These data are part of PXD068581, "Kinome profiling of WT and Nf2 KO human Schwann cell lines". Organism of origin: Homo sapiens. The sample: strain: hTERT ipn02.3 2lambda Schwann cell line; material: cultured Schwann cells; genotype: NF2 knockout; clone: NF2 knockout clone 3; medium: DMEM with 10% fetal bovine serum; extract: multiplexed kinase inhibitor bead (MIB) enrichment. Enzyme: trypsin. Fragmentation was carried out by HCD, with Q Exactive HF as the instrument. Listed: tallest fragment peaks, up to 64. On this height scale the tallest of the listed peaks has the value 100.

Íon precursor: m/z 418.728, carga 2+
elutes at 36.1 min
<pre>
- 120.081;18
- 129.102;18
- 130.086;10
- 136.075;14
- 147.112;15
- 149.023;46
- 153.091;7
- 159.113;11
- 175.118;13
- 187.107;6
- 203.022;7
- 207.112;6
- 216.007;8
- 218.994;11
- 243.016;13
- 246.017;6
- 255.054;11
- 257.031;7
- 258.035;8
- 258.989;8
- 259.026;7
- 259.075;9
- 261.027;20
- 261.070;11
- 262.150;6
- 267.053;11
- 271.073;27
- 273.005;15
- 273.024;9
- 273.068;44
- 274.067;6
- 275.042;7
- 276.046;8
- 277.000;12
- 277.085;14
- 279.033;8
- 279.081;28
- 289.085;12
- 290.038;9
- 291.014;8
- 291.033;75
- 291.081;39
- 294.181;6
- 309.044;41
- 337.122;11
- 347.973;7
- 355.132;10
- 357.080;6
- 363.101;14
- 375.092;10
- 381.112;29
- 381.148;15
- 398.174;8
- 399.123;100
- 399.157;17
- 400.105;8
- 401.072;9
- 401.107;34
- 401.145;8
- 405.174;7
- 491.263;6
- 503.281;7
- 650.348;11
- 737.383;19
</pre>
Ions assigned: 147.112: y1 +K; 503.281: y4 +EQV; 650.348: y5 +F; 737.383: y6 +S; 187.107: b2 +VS; 129.102: y1-H2O; 130.086: y1-NH3; 159.113: a2; 120.081: immonium F
Proposed peptide: VSFEQVK (confidence 0.90)
Mods: none | Calculated mass: 835.4440 Da | Share of listed intensity explained: 11% | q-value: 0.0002 | Precursor neutral mass: 835.441 Da | Stretches of unproven order: E4-V6